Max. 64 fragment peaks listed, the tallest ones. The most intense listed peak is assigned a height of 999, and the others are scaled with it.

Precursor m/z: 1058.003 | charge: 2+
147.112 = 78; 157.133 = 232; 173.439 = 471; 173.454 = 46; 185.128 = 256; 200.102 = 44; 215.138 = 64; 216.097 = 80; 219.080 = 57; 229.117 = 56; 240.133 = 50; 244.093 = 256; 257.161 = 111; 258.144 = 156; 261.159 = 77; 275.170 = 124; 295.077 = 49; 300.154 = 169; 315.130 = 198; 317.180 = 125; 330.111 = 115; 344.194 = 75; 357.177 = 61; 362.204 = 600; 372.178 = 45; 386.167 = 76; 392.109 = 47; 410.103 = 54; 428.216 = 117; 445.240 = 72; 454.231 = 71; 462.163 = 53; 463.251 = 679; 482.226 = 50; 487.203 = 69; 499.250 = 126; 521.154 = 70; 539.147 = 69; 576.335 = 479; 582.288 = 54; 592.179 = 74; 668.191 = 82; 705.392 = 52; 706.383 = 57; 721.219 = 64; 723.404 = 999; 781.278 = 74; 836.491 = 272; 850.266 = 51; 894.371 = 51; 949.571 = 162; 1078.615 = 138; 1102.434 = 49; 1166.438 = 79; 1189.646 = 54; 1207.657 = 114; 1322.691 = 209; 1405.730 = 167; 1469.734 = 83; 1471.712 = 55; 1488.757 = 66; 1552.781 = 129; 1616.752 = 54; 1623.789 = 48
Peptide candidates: {"ALDQAM(ox)M(ox)DEELIFLTSQK": 0.99}
Explained intensity: 81%
Bonds covered: 16 of 17
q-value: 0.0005
Organism: Clostridioides difficile
Ions assigned: y6 = 723.404; y4 = 463.251; y3 = 362.204; y5 = 576.335; y7 = 836.491; b2 = 185.128; internal DQ = 244.093; a2 = 157.133; y11 = 1322.691; internal DQA = 315.130; b3 = 300.154; y12-CH4SO = 1405.730; y8 = 949.571; y2-NH3 = 258.144; y9 = 1078.615; b5 = 499.250; y2 = 275.170; b4 = 428.216; y10 = 1207.657; y2-H2O = 257.161; y12 = 1469.734; internal SQ = 216.097; b10 = 1166.438; y1 = 147.112; internal IF = 261.159; y3-H2O = 344.194; y4-H2O = 445.240; internal M(ox)DEE = 521.154; internal M(ox)M(ox)DE = 539.147; internal DEEL = 487.203; internal LT = 215.138; internal LDQ = 357.177; internal AM(ox) = 219.080; y6-NH3 = 706.383; internal LD = 229.117; y10-H2O = 1189.646; y13 = 1616.752; b6-CH4SO = 582.288; internal M(ox)M(ox)D = 410.103; internal DQAM(ox) = 462.163; y6-H2O = 705.392; b5-NH3 = 482.226; b10-CH4SO = 1102.434; internal M(ox)M(ox) = 295.077; y14-CH4SO = 1623.789; internal EEL = 372.178; internal QA = 200.102

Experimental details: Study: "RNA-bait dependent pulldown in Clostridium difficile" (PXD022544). Species sampled: Clostridioides difficile 630. Experimental condition: strain: 630; material: cell lysate; extract: RNA-bait pull-down eluate (streptavidin beads). enzyme=trypsin. Mass spectrometer Orbitrap Fusion, fragmentation HCD.